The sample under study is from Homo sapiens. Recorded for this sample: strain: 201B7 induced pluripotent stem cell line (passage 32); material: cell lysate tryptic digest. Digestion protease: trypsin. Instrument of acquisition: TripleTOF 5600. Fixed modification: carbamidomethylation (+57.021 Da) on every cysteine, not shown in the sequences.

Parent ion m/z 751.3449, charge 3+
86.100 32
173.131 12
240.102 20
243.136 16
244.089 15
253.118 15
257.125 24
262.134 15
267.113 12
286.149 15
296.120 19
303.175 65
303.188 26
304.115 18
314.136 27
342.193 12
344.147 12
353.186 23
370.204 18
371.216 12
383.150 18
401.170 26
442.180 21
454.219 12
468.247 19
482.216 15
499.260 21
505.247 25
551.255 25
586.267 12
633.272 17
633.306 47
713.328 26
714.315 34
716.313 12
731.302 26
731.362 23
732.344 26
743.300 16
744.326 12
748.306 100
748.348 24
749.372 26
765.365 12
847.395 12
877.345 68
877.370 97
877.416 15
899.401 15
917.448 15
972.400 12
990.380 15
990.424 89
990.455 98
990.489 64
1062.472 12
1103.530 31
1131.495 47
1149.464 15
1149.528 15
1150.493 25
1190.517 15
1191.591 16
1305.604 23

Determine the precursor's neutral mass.
It is 2251.013 Da, since (m/z − 1.00728) × 3 gives that value.

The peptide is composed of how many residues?
The peptide is 19 residues long.

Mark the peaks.
303.175 = y2 | 253.118 = y4++ | 633.306 = y5 | 877.370 = y7 | 990.455 = y8 | 1103.530 = y9 | 1305.604 = y11 | 257.125 = b2 | 370.204 = b3 | 499.260 = b4 | 1062.472 = b9 | 1149.528 = b10 | 286.149 = y2-NH3 | 731.302 = y6-NH3 | 240.102 = b2-NH3 | 353.186 = b3-NH3 | 482.216 = b4-NH3 | 1131.495 = b10-H2O | 304.115 = internal TDS | 314.136 = internal PTD | 401.170 = internal PTDS

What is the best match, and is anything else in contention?
#1 QQIESYPTDSILEDQSDQR [99%]

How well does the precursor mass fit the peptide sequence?
Error -5.0 ppm vs. calculated m/z 751.3486.

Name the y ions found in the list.
y2, y4, y5, y7, y8, y9 and y11.